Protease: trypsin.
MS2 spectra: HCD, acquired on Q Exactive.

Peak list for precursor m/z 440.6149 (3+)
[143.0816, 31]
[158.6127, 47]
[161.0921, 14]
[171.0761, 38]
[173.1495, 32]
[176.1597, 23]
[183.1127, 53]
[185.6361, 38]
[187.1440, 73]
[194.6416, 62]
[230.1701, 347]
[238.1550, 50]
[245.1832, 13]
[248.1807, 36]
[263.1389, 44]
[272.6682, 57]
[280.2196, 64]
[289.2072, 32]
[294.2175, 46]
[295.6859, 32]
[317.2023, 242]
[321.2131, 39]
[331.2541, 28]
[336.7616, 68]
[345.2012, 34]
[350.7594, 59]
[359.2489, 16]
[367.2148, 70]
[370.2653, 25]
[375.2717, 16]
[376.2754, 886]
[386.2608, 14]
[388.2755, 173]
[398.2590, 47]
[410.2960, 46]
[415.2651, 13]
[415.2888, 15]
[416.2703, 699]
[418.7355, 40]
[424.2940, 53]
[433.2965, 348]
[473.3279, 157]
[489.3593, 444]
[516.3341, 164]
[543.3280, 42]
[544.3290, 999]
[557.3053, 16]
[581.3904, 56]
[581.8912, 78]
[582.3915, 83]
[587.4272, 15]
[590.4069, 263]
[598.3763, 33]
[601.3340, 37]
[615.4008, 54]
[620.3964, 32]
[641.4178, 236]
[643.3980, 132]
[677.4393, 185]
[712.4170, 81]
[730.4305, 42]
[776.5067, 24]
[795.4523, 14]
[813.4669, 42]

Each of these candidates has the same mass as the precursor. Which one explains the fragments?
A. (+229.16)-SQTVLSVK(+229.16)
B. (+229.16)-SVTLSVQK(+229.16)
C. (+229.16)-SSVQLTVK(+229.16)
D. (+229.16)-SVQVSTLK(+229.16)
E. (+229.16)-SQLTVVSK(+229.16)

D - (+229.16)-SVQVSTLK(+229.16). Matched ions (b and y): 2 for A, 3 for B, 2 for C, 11 for D and 2 for E.

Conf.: 0.99
Ion assignments:
230.1701 whole tag
245.1832 y2^2
289.2072 a1
317.2023 b1
359.2489 y1-NH3
376.2754 y1
388.2755 a2
398.2590 b2-H2O
416.2703 b2
489.3593 y2
516.3341 a3
544.3290 b3
590.4069 y3
615.4008 a4
643.3980 b4
677.4393 y4
712.4170 b5-H2O
730.4305 b5
776.5067 y5
813.4669 b6-H2O